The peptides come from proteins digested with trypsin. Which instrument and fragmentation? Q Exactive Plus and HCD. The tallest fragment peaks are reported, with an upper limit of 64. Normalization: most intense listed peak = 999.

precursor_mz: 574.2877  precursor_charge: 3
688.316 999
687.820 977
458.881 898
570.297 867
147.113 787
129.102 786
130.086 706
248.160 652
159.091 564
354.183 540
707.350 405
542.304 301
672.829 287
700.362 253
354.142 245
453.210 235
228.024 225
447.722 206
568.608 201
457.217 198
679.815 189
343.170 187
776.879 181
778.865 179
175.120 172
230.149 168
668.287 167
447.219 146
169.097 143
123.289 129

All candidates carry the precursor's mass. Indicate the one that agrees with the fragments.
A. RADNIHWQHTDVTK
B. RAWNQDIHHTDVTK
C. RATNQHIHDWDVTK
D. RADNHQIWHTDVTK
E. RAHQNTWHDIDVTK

Candidate A, RADNIHWQHTDVTK.

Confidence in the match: near certain, 99%
Identified fragments: 147.113 [y1], 248.160 [y2], 700.362 [y6], 343.170 [b3], 457.217 [b4], 570.297 [b5], 707.350 [b6], 354.183 [b6^2+], 447.219 [b7^2+], 687.820 [b11^2+], 129.102 [y1-18], 130.086 [y1-17], 230.149 [y2-18], 778.865 [b13-18^2+], 542.304 [a5], 568.608 [prec-17^3+], 354.142 [internal HTD], 453.210 [internal HTDV], 159.091 [W immonium], 688.316 [b11^2+ iso1]